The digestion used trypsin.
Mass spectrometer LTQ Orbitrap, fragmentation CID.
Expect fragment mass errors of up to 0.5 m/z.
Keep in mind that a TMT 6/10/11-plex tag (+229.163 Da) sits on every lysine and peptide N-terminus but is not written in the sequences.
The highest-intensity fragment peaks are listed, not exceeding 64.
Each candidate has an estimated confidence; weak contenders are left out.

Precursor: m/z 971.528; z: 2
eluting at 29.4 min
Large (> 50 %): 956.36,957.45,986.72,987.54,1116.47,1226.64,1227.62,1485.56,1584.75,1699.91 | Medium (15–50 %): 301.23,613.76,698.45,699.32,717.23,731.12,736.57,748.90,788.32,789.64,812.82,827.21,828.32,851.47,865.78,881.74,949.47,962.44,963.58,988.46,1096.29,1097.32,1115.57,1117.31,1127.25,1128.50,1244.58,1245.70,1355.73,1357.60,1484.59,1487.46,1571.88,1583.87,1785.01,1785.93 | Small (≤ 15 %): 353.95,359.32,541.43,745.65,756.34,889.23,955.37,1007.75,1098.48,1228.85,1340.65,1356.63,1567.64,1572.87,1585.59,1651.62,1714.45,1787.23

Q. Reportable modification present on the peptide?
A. None.

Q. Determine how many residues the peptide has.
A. The peptide has 14 residues.

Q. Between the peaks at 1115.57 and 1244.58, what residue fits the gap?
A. Observed 129.01, residue mass 129.04, matched to glutamate (E).

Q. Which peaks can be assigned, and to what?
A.
b1 or y1-NH3 359.32
a3 541.43
b4 698.45
y6 788.32
b6 956.36
p-H2O^2 962.44
y9 1115.57
y10 1244.58
y10 iso1 1245.70
y13 1583.87

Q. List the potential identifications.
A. EPIEEEPTGAGLNK
Assignment confidence: 99%

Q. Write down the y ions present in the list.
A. y6, y9, y10 and y13.

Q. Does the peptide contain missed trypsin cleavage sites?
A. No missed cleavages.

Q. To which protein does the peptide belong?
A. Splicing regulator SDE2 (SDE2, Q6IQ49), residues 328 to 341.

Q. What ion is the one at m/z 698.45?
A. m/z 698.45 is labelled b4, which refers to the first 4 residues (EPIE), charge 1+.